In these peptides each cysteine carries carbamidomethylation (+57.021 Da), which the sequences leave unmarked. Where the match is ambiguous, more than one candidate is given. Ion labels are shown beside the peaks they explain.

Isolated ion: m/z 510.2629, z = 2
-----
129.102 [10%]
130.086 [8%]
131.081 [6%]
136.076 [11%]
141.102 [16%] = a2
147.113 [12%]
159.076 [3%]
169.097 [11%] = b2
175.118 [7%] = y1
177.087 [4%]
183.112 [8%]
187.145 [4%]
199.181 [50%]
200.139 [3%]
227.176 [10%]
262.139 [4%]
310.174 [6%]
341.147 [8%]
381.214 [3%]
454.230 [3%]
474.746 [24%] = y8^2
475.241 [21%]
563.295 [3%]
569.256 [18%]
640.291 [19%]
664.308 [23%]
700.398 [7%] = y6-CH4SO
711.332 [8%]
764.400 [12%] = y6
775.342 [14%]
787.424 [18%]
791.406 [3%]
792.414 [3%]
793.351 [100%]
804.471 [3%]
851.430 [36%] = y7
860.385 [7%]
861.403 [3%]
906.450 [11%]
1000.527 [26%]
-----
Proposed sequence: APSSELIM(ox)R
Chance of being right: 0.98
Molecular formula: C42H74N12O15S; Precursor mass error: -0.5 ppm; Intensity explained: 21%; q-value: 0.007; Protein: 2-oxoglutarate dehydrogenase complex component E1 (LOC113495459, A0A7E5VNT6); Taxon: Trichoplusia ni; Precursor neutral mass: 1018.511 Da

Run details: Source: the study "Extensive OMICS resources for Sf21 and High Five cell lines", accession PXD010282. Species in the dataset: Spodoptera frugiperda and Trichoplusia ni. The sample: strain: High Five; material: cells; extract: tryptic peptides, high pH reversed-phase prefractionated; method: MaxQuant Andromeda peak list, HCD FTMS. Proteolysis was carried out with trypsin. Peaks come from MaxQuant's processed lists, in which most multiply charged fragments are given as 1+.